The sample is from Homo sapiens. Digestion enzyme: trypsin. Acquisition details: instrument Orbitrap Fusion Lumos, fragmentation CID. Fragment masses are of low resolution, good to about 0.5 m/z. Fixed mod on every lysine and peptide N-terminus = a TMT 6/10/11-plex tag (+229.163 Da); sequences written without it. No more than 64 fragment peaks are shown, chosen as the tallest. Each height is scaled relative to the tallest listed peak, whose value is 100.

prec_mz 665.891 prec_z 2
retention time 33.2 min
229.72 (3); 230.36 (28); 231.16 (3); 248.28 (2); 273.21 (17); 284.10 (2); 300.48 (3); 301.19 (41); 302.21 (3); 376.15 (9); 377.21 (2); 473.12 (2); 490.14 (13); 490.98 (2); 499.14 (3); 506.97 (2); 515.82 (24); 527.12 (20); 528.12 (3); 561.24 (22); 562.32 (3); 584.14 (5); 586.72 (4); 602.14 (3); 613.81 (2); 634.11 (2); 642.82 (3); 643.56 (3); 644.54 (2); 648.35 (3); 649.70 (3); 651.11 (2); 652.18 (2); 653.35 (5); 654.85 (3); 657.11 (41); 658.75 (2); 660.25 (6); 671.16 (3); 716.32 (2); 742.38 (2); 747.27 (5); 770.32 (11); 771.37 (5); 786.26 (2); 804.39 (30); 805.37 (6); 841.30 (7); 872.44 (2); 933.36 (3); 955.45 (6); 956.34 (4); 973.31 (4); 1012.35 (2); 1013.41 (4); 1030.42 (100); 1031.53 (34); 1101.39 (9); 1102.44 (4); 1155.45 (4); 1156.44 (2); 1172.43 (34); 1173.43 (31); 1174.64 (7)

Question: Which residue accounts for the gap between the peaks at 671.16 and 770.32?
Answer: A gap of 99.16 fits valine (V), residue mass 99.07.

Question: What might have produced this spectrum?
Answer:
- APEGSVANK, firm

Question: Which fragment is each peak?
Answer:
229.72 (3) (?); 230.36 (28) (?); 231.16 (3) (?); 248.28 (2) (?); 273.21 (17) (a1); 284.10 (2) (?); 300.48 (3) (?); 301.19 (41) (b1); 302.21 (3) (?); 376.15 (9) (y1); 377.21 (2) (y1 iso1); 473.12 (2) (y2-NH3); 490.14 (13) (y2); 490.98 (2) (y2 iso1); 499.14 (3) (a3); 506.97 (2) (?); 515.82 (24) (y8^2); 527.12 (20) (b3); 528.12 (3) (b3 iso1); 561.24 (22) (y3); 562.32 (3) (y3 iso1); 584.14 (5) (b4); 586.72 (4) (?); 602.14 (3) (?); 613.81 (2) (?); 634.11 (2) (?); 642.82 (3) (?); 643.56 (3) (?); 644.54 (2) (?); 648.35 (3) (?); 649.70 (3) (?); 651.11 (2) (?); 652.18 (2) (?); 653.35 (5) (b5-H2O); 654.85 (3) (?); 657.11 (41) (prec-H2O^2); 658.75 (2) (?); 660.25 (6) (y4); 671.16 (3) (b5); 716.32 (2) (?); 742.38 (2) (a6); 747.27 (5) (y5); 770.32 (11) (b6); 771.37 (5) (b6 iso1); 786.26 (2) (?); 804.39 (30) (y6); 805.37 (6) (y6 iso1); 841.30 (7) (b7); 872.44 (2) (?); 933.36 (3) (y7); 955.45 (6) (b8); 956.34 (4) (b8 iso1); 973.31 (4) (?); 1012.35 (2) (y8-H2O); 1013.41 (4) (y8-NH3); 1030.42 (100) (y8); 1031.53 (34) (y8 iso1); 1101.39 (9) (?); 1102.44 (4) (?); 1155.45 (4) (?); 1156.44 (2) (?); 1172.43 (34) (?); 1173.43 (31) (?); 1174.64 (7) (?)

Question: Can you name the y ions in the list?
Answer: y1, y2, y3, y4, y5, y6, y7 and y8.